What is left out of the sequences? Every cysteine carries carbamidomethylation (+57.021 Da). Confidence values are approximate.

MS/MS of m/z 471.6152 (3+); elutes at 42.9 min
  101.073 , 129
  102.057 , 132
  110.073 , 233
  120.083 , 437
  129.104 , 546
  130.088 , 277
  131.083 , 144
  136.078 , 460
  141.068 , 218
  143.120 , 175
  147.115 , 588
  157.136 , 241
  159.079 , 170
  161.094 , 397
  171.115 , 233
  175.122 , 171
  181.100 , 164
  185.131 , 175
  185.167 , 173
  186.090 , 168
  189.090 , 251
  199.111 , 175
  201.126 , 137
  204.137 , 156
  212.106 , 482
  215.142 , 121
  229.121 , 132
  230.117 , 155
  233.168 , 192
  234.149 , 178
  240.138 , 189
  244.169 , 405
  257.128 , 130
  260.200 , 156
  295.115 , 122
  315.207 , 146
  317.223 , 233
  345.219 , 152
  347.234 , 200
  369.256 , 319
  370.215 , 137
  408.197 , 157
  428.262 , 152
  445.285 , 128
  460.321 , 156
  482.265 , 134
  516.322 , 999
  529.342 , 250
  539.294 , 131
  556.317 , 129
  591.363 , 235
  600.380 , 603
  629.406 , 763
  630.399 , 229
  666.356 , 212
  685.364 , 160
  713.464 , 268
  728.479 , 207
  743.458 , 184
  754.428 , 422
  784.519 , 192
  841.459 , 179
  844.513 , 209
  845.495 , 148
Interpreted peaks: y1 = 147.115, y2 = 260.200, y3 = 317.223, y4 = 445.285, y5 = 516.322, y6 = 629.406, y6^2+ = 315.207, y7 = 728.479, b6 = 685.364, y1-H2O = 129.104, y1-NH3 = 130.088, b2-H2O = 240.138, b4-H2O = 482.265, b5-H2O = 539.294, a1 = 102.057, int(AQG) = 257.128, int(IAQG) = 370.215, imm(Q) = 101.073
Peptide: EKELGQVIAQGIK
How sure: 99%
Modifications: none
Chemical formula: C62H109N17O20
Share of listed intensity explained: 33%
Bond coverage: 7 of 12
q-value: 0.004
Source protein: DNA mismatch repair protein MutL (mutL, A0A2X0S420)
Protein positions: 310-322
Species: Brochothrix thermosphacta
Measured neutral mass: 1411.824 Da
Probably co-isolated: GTALAALTPK/2 at m/z 471.79, with b2 = 159.079, b3 = 230.117, y2 = 244.169, y3 = 345.219, y5 = 529.342, y6 = 600.380, y7 = 713.464

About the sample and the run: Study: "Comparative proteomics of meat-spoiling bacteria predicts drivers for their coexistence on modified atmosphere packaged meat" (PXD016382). Sample details: material: bacterial cells; medium: meat simulation medium; time: exponential growth phase. Peptides were generated by digestion with trypsin. Acquisition details: instrument Q Exactive HF-X, fragmentation HCD.